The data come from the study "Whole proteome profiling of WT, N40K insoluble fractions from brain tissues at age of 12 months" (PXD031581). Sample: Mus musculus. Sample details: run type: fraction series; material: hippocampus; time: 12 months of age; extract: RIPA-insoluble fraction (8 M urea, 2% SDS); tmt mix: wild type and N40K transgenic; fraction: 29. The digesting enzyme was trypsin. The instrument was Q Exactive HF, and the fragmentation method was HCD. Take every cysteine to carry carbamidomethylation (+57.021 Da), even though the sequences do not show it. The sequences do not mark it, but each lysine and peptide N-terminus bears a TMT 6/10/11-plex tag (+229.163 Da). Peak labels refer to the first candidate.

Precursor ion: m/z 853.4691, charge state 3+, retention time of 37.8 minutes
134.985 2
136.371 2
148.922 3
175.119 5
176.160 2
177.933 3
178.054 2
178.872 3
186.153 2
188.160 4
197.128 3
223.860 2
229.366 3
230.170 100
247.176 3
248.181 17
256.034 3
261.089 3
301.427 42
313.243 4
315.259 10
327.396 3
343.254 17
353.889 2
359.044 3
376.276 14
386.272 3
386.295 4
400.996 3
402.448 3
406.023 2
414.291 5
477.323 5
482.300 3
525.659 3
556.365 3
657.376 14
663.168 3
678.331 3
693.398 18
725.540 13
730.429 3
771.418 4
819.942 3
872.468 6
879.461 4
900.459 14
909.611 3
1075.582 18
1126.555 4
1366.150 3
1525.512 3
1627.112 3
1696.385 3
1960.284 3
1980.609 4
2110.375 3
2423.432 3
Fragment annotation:
cleaved tag 230.170
y4 693.398
y8 1075.582
b1 343.254
b4 657.376
y1 376.276
b6 900.459
a1 315.259
a6 872.468
b2 414.291
y2 477.323
y6 879.461
b5 771.418
a2 386.295
b8 1126.555
Candidate peptides:
1) IAQDNEPEKPVADSETK (confidence 0.99)
Elemental formula: C102[13C]12H187N24[15N]3O38; Matched intensity: 55%; Bonds covered: 11 of 16; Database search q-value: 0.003; Protein match: Excitatory amino acid transporter 1 (Slc1a3, P56564); Protein's organism: Mus musculus; Cleavage: one end was not made by the enzyme